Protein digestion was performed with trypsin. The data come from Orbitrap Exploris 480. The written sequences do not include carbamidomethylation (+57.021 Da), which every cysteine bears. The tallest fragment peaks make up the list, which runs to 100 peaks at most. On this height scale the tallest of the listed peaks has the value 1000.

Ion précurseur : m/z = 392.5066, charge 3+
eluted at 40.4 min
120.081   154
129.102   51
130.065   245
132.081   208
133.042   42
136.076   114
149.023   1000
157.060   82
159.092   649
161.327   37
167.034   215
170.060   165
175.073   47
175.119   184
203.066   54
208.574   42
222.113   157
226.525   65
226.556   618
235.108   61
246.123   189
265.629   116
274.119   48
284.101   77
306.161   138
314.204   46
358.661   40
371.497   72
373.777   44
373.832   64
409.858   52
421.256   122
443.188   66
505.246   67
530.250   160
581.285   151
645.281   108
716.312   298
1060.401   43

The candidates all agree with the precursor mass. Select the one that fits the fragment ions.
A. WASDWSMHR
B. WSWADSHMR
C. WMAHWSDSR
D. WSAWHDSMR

Choose B, WSWADSHMR.

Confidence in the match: 99%
Identified fragments: y1 (175.12) | y2 (306.16) | y3^2 (222.11) | y4 (530.25) | y4^2 (265.63) | y5 (645.28) | y6 (716.31) | y6^2 (358.66) | b2 (274.12) | y7-NH3^2 (443.19) | a2 (246.12) | Imm-W (159.09)